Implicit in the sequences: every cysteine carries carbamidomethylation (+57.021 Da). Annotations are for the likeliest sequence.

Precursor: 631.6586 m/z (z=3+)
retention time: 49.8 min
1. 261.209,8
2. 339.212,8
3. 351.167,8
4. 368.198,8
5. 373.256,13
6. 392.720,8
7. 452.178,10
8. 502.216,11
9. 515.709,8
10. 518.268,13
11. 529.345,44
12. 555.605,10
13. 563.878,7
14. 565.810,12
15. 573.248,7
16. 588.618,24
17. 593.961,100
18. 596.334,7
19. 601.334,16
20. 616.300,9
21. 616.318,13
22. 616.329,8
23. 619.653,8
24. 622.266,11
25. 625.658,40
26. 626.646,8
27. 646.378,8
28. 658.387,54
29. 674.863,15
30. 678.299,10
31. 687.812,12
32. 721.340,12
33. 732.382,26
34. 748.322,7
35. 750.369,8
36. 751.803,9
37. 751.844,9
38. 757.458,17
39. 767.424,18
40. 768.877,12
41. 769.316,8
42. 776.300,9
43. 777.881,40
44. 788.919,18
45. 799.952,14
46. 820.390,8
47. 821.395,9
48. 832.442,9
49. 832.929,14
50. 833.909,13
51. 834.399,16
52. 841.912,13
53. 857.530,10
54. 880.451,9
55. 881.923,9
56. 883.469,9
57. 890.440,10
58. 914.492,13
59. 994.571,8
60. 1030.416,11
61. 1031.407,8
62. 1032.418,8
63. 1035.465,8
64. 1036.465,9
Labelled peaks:
* 767.42 = y7
* 914.49 = y8 +F
* 721.34 = y13(2+)
* 777.88 = y14(2+) +I
* 841.91 = y15(2+) +Q
* 890.44 = y16(2+) +P
* 593.96 = y16(3+)
* 768.88 = y14-H2O(2+)
* 881.92 = y16-NH3(2+)
* 625.66 = prec-H2O(3+)
Candidate sequences:
- LPQIDGSMHFTASTFLK, fairly confident, 90%
Mods: none | Calculated monoisotopic mass: 1891.9502 Da | Error: +2.0 ppm | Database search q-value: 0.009 | Precursor neutral mass: 1891.954 Da | Order not shown by the fragments: D5-H9, T11-K17
Likely interfering peptide: TFIATDQEEVVEGVVVR/3 at m/z 630.99, with y3 373.26, y5 529.35, y6 658.39, y7 757.46, b9 1035.47

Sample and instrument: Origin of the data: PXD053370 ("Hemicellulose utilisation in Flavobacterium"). The sample was sourced from Flavobacterium sp. F52. Experimental condition: strain: DSM2064 (UW101); material: whole cells; medium: minimal A medium with xyloglucan. Proteins were proteolysed with trypsin. The measurements were made on Orbitrap Fusion.